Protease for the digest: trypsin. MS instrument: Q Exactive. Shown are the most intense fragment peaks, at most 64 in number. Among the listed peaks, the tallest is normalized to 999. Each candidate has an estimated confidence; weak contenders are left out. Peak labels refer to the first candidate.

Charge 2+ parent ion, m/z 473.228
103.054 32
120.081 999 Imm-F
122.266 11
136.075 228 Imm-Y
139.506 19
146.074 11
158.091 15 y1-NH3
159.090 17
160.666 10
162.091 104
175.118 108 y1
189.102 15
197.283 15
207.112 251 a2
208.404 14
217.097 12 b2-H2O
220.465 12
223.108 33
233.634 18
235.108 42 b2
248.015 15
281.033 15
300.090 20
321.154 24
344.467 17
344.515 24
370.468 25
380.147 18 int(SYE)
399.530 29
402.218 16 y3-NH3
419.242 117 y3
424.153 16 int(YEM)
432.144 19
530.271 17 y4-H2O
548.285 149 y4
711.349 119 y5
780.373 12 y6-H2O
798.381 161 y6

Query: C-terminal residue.
The residue is arginine (R).

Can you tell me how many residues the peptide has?
7 residues in total.

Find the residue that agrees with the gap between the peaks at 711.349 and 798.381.
Delta = 87.032; match: serine (S) (residue mass 87.032).

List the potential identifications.
FSYEMIR
Match confidence: almost certain

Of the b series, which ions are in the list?
b2.

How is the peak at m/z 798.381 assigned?
For m/z 798.381, the assignment is y6: the last 6 residues (SYEMIR), charge 1+.

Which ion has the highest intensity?
Peak m/z 120.081 -> Imm-F: the immonium ion of phenylalanine.